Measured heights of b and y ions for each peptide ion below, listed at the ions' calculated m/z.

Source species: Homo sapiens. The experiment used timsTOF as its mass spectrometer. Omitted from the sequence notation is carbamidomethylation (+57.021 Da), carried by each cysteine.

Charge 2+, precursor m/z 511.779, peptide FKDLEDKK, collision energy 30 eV
275.208:582 y2
276.171:609 b2
390.235:357 y3
391.198:470 b3
519.277:364 y4
632.361:999 y5
633.324:648 b5
747.388:913 y6
748.351:748 b6
875.483:331 y7
876.446:271 b7

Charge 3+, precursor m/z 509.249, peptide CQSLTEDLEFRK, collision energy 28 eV
289.096:470 b2
303.214:200 y2
346.708:445 y5^2
376.129:321 b3
404.222:703 y6^2
450.282:388 y3
468.743:331 y7^2
489.213:206 b4
519.267:255 y8^2
575.809:243 y9^2
579.325:255 y4
590.260:304 b5
619.325:999 y10^2
683.354:163 y11^2
690.317:208 b11^2
692.409:776 y5
719.303:98 b6
807.436:84 y6
834.330:231 b7
936.479:251 y7
947.414:159 b8
1037.526:310 y8

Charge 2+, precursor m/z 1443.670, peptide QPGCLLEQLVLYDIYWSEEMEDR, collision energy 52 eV
290.146:559 y2
550.229:573 y4
669.339:360 b6
895.346:826 y7
1081.426:813 y8
1244.489:999 y9
1251.677:386 b11
1472.600:440 y11

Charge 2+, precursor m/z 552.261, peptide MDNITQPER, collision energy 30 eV
247.075:174 b2
361.118:871 b3
401.214:999 y3
474.202:452 b4
529.273:589 y4
575.249:249 b5
630.321:879 y5
743.405:174 y6
857.448:419 y7
972.474:531 y8

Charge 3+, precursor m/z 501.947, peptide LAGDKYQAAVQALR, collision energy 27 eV
487.299:575 y4
586.367:372 y5
631.846:529 y11^2
648.335:575 b6
657.404:771 y6
660.357:516 y12^2
665.362:529 b13^2
695.875:999 y13^2
728.441:411 y7
847.431:281 b8
856.500:673 y8
918.468:379 b9
1019.563:327 y9

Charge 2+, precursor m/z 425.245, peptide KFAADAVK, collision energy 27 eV
276.171:333 b2
317.218:143 y3
347.208:150 b3
418.245:315 b4
432.245:394 y4
503.282:265 y5
533.272:326 b5
574.320:999 y6
604.309:390 b6
703.377:415 b7
721.388:931 y7

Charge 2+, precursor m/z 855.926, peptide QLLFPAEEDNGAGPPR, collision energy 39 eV
242.150:724 b2
355.234:673 b3
369.224:322 y3
502.302:794 b4
554.305:132 y6
599.355:220 b5
668.347:373 y7
670.392:183 b6
783.374:501 y8
799.435:106 b7
912.417:296 y9
928.477:260 b8
1041.460:300 y10
1112.497:176 y11
1209.549:999 y12
1285.606:168 b12
1356.618:274 y13
1469.702:238 y14

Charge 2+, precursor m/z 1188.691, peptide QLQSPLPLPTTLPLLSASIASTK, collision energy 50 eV
335.193:481 y3
406.230:307 y4
457.241:999 b4
667.377:292 b6
764.415:553 y8
764.430:236 b7
877.514:333 b8
1087.636:210 y11